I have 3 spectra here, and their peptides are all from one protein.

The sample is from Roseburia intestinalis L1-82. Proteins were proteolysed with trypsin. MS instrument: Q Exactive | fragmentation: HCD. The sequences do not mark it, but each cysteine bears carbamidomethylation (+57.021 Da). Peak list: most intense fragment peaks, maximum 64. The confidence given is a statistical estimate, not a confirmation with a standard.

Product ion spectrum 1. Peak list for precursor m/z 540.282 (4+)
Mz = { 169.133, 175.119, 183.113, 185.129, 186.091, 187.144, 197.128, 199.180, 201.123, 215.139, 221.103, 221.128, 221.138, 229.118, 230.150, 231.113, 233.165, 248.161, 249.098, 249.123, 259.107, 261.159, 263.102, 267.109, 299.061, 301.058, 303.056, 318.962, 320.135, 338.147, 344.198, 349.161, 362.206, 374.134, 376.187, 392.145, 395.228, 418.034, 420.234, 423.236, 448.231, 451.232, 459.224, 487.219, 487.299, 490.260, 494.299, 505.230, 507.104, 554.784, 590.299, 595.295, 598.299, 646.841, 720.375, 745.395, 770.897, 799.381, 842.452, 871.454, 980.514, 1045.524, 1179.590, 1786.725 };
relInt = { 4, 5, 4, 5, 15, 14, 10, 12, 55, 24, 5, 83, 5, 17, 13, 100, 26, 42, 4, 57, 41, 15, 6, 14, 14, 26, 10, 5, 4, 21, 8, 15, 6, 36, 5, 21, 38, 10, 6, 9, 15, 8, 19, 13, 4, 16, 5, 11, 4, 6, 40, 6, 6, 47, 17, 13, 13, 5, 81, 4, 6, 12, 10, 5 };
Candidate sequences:
1. EFDLLTFLAEHPNHVFTK 0.99
Explained peaks: 248.161: y2 | 395.228: y3 | 494.299: y4 | 745.395: y6 | 842.452: y7 | 490.260: y8++ | 554.784: y9++ | 590.299: y10++ | 646.841: y11++ | 720.375: y12++ | 770.897: y13++ | 392.145: b3 | 505.230: b4 | 1179.590: b10 | 230.150: y2-H2O | 259.107: b2-H2O | 374.134: b3-H2O | 487.219: b4-H2O | 249.123: a2 | 185.129: internal LA | 187.144: internal LT-CO | 197.128: internal LT-H2O | 201.123: internal DL-CO | 215.139: internal LT | 229.118: internal DL | 233.165: internal FL-CO | 249.098: internal EH-H2O | 261.159: internal FL | 263.102: internal FD | 267.109: internal EH | 320.135: internal AEH-H2O | 338.147: internal AEH | 344.198: internal LTF-H2O | 349.161: internal HPN | 362.206: internal LTF | 376.187: internal FDL | 448.231: internal PNHV | 451.232: internal LAEH | 595.295: internal PNHVF

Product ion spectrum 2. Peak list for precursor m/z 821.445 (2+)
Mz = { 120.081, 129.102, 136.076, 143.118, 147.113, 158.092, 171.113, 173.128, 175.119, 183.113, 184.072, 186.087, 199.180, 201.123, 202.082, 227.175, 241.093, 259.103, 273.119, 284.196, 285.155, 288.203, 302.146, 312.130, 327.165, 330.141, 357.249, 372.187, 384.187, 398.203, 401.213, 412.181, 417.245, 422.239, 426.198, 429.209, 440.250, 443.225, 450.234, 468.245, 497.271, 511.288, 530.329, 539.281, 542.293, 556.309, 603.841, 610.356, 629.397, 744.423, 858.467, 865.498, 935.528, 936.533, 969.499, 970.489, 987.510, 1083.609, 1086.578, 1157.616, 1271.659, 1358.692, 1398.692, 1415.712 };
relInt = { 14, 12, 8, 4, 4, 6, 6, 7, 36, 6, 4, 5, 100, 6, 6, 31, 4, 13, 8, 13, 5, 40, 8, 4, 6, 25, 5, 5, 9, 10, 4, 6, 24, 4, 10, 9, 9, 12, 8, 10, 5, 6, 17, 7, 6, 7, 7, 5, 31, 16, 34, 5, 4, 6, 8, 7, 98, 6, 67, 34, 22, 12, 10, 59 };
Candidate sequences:
1. LIGSNAVENDVIEIR 0.99
Explained peaks: 175.119: y1 | 288.203: y2 | 417.245: y3 | 530.329: y4 | 629.397: y5 | 744.423: y6 | 858.467: y7 | 987.510: y8 | 1086.578: y9 | 1157.616: y10 | 1271.659: y11 | 1358.692: y12 | 1415.712: y13 | 227.175: b2 | 284.196: b3 | 556.309: b6 | 158.092: y1-NH3 | 969.499: y8-H2O | 970.489: y8-NH3 | 1398.692: y13-NH3 | 468.245: b5-NH3 | 539.281: b6-NH3 | 199.180: a2 | 143.118: internal IG-CO | 171.113: internal IG | 184.072: internal SN-H2O | 186.087: internal NA | 202.082: internal SN | 241.093: internal GSN-H2O | 259.103: internal GSN | 273.119: internal SNA | 285.155: internal NAV | 330.141: internal GSNA | 372.187: internal IGSN

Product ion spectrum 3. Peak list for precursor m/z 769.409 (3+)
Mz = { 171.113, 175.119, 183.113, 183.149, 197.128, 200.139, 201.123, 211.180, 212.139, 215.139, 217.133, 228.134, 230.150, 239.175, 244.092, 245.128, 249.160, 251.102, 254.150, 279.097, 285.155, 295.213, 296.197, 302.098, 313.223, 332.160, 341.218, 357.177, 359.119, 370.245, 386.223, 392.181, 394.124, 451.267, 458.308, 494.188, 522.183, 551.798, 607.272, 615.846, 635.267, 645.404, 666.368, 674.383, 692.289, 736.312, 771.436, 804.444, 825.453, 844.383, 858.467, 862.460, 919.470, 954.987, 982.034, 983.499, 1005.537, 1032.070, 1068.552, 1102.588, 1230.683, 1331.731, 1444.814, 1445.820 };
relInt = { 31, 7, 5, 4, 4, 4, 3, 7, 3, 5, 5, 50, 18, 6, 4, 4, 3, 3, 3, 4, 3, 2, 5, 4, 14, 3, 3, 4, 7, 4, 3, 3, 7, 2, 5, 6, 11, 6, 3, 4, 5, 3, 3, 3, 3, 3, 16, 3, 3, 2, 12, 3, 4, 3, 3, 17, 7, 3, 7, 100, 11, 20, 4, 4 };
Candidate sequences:
1. GLGLGADDYITKPFSPSELVAR 0.99
Explained peaks: 175.119: y1 | 458.308: y4 | 674.383: y6 | 771.436: y7 | 386.223: y7++ | 858.467: y8 | 1005.537: y9 | 1102.588: y10 | 551.798: y10++ | 1230.683: y11 | 615.846: y11++ | 1331.731: y12 | 666.368: y12++ | 1444.814: y13 | 804.444: y14++ | 919.470: y16++ | 954.987: y17++ | 983.499: y18++ | 1068.552: y20++ | 171.113: b2 | 228.134: b3 | 341.218: b4 | 451.267: b6-H2O | 844.383: b9-H2O | 200.139: a3 | 313.223: a4 | 197.128: internal IT-H2O | 212.139: internal TK-H2O | 215.139: internal IT | 217.133: internal PF-CO | 230.150: internal TK | 244.092: internal GAD | 245.128: internal PF | 251.102: internal DY-CO | 279.097: internal DY | 302.098: internal ADD | 332.160: internal PFS | 357.177: internal LGAD | 359.119: internal GADD | 392.181: internal DYI | 394.124: internal DDY | 1445.820: y13 M+1

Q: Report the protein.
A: Stage 0 sporulation protein A homolog (srrA_7, C7G8E1).

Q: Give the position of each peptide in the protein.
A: GLGLGADDYITKPFSPSELVAR (90-111), LIGSNAVENDVIEIR (122-136), EFDLLTFLAEHPNHVFTK (160-177).

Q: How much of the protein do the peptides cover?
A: A total of 55 of 229 residues (24%).